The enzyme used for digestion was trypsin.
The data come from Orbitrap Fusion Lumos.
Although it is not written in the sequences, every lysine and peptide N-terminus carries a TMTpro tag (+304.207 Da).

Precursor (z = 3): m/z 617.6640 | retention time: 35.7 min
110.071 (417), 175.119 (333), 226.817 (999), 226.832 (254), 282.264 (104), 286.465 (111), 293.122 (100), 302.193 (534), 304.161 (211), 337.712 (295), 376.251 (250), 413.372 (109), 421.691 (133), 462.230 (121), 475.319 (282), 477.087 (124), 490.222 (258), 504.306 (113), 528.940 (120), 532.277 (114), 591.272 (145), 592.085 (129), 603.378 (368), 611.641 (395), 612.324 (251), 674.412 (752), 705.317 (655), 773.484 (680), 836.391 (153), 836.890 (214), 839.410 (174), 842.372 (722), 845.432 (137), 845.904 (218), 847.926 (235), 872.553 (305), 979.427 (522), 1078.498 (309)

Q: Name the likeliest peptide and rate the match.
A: AVQAVVHHNETADR
Match confidence: 0.99

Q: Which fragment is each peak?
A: {"110.071": "H immonium", "175.119": "y1+", "376.251": "b1+", "421.691": "y7++", "462.230": "y4+", "475.319": "b2+", "490.222": "y8++", "591.272": "y5+", "603.378": "b3+", "674.412": "b4+", "705.317": "y6+", "773.484": "b5+", "842.372": "y7+", "872.553": "b6+", "979.427": "y8+", "1078.498": "y9+"}

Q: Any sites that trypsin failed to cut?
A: No, none.

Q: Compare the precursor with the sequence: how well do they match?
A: Referenced to the computed m/z of 617.6646, the error is -1.0 ppm.

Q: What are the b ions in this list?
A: b1, b2, b3, b4, b5 and b6.